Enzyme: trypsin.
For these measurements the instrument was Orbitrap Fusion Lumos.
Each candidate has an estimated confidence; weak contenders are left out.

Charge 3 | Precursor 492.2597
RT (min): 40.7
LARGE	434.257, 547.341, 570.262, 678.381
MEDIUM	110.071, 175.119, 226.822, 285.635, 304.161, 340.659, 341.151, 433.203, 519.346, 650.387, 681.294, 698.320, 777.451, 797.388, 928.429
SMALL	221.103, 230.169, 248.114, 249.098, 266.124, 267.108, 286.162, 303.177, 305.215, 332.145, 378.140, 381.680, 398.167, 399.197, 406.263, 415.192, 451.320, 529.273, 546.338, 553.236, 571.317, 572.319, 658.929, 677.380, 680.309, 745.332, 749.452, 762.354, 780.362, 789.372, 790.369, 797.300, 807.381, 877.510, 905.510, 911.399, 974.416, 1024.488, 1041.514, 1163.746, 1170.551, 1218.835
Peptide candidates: {"[TMTpro]-ELMVQHEER": 0.99}
Monoisotopic mass: 1473.7571 Da | Error: +0.1 ppm | Share of listed intensity explained: 87% | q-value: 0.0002 | Residues the ladder does not order: none
Peak identities:
ion	m/z
immonium H	110.07
y(1)	175.12
internal HE-H2O	249.10
internal QH	266.12
internal HE	267.11
y(4)++	285.64
y(2)	304.16
tag ion	305.22
y(5)-H2O++	340.66
y(5)-NH3++	341.15
y(6)++	399.20
a(1)	406.26
y(3)-H2O	415.19
y(3)	433.20
b(1)	434.26
a(2)	519.35
b(2)	547.34
y(4)-NH3	553.24
y(4)	570.26
a(3)	650.39
b(3)	678.38
y(5)-H2O	680.31
y(5)-NH3	681.29
y(5)	698.32
a(4)	749.45
b(4)	777.45
y(6)-NH3	780.36
y(6)	797.39
a(5)	877.51
b(5)	905.51
y(7)-NH3	911.40
y(7)	928.43
y(8)-NH3	1024.49
y(8)	1041.51